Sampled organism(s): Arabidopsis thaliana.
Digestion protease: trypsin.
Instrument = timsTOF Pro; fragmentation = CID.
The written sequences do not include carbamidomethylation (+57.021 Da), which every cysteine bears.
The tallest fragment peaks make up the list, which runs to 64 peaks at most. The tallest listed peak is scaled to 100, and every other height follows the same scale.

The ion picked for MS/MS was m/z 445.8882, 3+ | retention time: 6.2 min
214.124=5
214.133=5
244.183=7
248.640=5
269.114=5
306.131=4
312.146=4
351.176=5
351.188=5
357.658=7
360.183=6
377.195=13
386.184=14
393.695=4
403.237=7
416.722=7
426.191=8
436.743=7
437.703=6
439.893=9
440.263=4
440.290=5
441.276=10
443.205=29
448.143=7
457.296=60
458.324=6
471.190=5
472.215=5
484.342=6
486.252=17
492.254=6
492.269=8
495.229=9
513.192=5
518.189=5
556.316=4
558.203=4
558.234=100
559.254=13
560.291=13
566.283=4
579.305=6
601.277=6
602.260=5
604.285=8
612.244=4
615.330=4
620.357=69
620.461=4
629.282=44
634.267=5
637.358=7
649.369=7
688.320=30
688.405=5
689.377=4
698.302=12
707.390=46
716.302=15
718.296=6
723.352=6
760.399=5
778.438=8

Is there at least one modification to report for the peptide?
None.

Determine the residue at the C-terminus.
The residue is lysine (K).

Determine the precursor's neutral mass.
1334.643 Da, which is the difference m/z − 1.00728 multiplied by 3.

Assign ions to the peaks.
457.296 y4+ | 620.357 y5+ +Y | 707.390 y6+ +S | 778.438 y7+ +A | 214.133 b2+ +GR | 386.184 b4+ +GD | 443.205 b5+ +G | 558.234 b6+ +D | 629.282 b7+ +A | 716.302 b8+ +S | 440.263 y4-NH3+ | 689.377 y6-H2O+ | 612.244 b7-NH3+ | 306.131 b7-H2O++ | 698.302 b8-H2O+ | 601.277 a7+ | 439.893 p-H2O+++ | 377.195 internal YGR

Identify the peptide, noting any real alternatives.
* GRGDGDASYGRPK (confidence 99%)

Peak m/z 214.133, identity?
At m/z 214.133 the ion is b2+, which denotes the first 2 residues (GR), charge 1+.

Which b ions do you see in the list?
b2, b4, b5, b6, b7 and b8.

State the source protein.
Zinc finger CCCH domain-containing protein 42 (At3g47120, Q9SD61), residues 256 to 268 (shared; other genes: 4).